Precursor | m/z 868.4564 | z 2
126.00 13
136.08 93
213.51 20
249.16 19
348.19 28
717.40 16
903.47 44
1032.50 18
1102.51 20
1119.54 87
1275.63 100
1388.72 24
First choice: ALYIGVSEWTAEQLR
Reliability: 90%
Lower-ranked matches: none
Modifications: none
Chemical formula: C79H122N20O24
Theoretical neutral mass: 1734.8941 Da
Error: +2.4 ppm
Share of listed intensity explained: 89%
Cleavages seen: 6 of 14
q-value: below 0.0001
Annotated peaks:
136.08	imm(Y)
348.19	b3
717.40	y6
903.47	y7
1032.50	y8
1102.51	y9-NH3
1119.54	y9
1275.63	y11
1388.72	y12

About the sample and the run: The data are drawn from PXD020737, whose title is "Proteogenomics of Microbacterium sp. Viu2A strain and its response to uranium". organism=Microbacterium sp. Proteins separated briefly by SDS-PAGE, excised as polyacrylamide bands, trypsin-digested; peptides analysed by nanoLC-MS/MS on a Q Exactive HF with a 180-min gradient. The sample: strain: Viu2A. Protease: trypsin. MS used: Q Exactive HF.